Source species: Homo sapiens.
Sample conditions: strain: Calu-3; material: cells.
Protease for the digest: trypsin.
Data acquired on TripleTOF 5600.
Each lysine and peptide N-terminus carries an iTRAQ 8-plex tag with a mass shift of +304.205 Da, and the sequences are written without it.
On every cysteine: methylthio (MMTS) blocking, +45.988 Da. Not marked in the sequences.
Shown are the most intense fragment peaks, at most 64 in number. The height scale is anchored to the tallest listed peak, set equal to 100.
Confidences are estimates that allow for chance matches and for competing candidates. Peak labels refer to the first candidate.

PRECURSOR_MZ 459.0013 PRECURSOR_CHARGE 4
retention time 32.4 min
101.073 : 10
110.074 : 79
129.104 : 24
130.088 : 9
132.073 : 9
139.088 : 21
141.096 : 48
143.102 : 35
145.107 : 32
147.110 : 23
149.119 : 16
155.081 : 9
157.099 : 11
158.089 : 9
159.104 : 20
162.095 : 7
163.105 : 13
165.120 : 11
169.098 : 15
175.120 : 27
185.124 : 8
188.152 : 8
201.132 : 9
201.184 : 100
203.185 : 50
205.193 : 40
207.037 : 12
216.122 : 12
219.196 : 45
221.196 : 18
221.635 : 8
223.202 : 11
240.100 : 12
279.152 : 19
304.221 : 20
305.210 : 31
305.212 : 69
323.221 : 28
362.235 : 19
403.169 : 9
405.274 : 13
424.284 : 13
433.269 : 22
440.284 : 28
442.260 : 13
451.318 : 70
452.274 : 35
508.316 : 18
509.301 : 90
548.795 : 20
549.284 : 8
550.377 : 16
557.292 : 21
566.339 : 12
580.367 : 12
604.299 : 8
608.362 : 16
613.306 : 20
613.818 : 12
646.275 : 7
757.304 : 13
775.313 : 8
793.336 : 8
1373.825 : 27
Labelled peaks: 451.318 [y1 +K], 566.339 [y2 +D], 548.795 [y6(2+)], 613.306 [y7(2+) +E], 452.274 [b1 +F], 509.301 [b2 +G], 608.362 [b3 +V], 604.299 [y7-18(2+)], 424.284 [a1], 580.367 [a3], 305.210 [tag ion]
Potential peptides:
#1 FGVEQDRMDK [0.99]
Calculated mass: 1831.9712 Da
Bonds covered: 6 of 9
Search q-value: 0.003
Protein's organism: Homo sapiens
Precursor neutral mass: 1831.976 Da
Order not shown by the fragments: Q5-M8